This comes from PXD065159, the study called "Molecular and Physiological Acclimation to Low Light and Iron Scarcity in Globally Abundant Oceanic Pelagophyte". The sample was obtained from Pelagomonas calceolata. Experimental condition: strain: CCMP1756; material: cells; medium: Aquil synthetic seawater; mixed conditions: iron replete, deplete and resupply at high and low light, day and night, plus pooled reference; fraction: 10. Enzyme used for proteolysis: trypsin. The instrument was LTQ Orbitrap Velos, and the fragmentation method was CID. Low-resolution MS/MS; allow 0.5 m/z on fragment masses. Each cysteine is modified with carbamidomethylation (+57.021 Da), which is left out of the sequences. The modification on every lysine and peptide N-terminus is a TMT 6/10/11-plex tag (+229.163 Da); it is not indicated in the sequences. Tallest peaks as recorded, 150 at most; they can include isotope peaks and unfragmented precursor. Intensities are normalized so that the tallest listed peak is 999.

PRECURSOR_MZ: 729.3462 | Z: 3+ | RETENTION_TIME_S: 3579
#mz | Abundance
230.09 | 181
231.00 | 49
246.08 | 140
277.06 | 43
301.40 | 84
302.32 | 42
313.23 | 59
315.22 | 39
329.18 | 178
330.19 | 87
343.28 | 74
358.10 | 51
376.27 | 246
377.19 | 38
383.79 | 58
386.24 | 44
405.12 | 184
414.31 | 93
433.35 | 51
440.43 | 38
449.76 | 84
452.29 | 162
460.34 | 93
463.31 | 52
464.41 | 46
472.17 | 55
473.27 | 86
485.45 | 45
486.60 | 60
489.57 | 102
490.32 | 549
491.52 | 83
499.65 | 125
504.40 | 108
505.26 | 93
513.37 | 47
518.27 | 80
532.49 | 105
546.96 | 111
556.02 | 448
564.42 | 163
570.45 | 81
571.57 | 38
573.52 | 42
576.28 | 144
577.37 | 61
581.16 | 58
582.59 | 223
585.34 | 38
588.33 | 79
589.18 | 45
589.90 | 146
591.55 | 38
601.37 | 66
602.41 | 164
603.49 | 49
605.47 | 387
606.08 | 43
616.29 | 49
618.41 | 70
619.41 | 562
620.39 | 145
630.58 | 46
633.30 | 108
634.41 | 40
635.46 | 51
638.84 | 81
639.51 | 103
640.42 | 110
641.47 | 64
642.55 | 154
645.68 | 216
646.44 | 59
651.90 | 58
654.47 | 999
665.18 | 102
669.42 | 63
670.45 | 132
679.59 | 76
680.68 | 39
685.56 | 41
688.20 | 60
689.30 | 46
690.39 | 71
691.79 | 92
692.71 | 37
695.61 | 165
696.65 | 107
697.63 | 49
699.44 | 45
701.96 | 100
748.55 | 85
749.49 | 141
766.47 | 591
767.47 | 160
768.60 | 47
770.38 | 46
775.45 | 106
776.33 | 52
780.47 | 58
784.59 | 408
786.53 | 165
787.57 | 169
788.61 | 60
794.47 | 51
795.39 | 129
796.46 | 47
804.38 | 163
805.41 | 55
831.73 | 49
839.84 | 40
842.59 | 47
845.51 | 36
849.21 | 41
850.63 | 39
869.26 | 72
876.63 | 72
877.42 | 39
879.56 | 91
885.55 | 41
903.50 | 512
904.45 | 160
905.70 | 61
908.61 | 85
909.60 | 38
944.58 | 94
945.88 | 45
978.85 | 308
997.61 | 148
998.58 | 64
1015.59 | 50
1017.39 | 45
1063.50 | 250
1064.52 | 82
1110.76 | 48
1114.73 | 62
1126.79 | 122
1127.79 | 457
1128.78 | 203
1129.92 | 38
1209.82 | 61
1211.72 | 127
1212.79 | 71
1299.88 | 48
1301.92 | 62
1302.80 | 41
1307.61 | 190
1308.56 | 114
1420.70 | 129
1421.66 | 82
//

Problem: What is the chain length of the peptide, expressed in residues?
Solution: 15 residues in total.

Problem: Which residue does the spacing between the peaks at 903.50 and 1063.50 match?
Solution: The peaks are 160.00 apart, matching cysteine (C) with carbamidomethylation with residue mass 160.03.

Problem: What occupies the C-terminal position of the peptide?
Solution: Lysine (K).

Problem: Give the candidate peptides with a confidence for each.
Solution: DCAGGNVCDELFENK
Probability correct: 0.99
Alternatives: n/a

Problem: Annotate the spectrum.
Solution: b10++ = 654.47 | y4+ = 766.47 | y3+ = 619.41 | y2+ = 490.32 | b7+ = 903.50 | b12++ = 784.59 | b8+ = 1063.50 | y1+ = 376.27 | b10+ = 1307.61 | y3-NH3+ = 602.41 | b6+ = 804.38 | b7++ = 452.29 | y4+ M+1 = 767.47 | b7+ M+1 = 904.45 | y8++ = 642.55 | b9++ = 589.90 | y3+ M+1 = 620.39 | b3+ = 576.28 | b11+ = 1420.70 | b10+ M+1 = 1308.56 | b4+ = 633.30 | b12-H2O++ = 775.45 | b8++ = 532.49 | b11-H2O++ = 701.96 | y9++ = 691.79 | y5+ = 879.56 | b11+ M+1 = 1421.66 | b8+ M+1 = 1064.52 | b5+ = 690.39 | y3-H2O+ = 601.37 | b3+ M+1 = 577.37 | b6+ M+1 = 805.41 | y3-NH3+ M+1 = 603.49 | b4+ M+1 = 634.41 | y1+ M+1 = 377.19